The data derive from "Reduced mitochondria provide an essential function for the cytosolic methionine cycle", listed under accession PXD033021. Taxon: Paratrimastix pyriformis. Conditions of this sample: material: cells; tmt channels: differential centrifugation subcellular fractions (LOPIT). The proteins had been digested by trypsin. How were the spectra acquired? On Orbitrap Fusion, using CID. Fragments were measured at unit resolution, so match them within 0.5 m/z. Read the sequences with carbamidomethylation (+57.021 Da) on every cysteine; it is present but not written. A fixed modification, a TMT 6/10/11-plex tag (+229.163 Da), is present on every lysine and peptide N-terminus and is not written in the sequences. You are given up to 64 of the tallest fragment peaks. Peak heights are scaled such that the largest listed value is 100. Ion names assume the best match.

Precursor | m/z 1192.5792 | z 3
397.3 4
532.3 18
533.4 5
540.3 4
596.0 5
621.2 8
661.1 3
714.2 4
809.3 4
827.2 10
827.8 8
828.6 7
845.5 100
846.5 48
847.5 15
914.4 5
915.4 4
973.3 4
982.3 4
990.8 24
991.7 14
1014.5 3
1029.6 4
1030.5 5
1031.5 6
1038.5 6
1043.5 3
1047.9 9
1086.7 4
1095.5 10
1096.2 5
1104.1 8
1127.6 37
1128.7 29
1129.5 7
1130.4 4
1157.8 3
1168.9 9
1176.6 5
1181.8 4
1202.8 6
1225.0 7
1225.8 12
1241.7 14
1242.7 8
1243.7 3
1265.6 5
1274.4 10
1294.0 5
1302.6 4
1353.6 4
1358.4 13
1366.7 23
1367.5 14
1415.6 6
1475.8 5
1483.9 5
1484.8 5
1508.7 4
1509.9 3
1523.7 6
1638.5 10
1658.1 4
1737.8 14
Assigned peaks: 532.3 y4, 845.5 y7, 1030.5 y9, 1127.6 y10, 1241.7 y11, 621.2 y11 2+, 1483.9 y13, 1274.4 y22 2+, 540.3 b2, 914.4 b6, 1029.6 b7, 1086.7 b8, 990.8 b15 2+, 1225.0 b19 2+, 1353.6 y12-NH3, 533.4 y4 M+1, 846.5 y7 M+1, 1128.7 y10 M+1, 1242.7 y11 M+1, 1484.8 y13 M+1
Interpretation: FYSTVSN(+0.98)GVCEYVNEILENPGQPSEPLFR
Confidence: moderate
Measured neutral mass: 3574.716 Da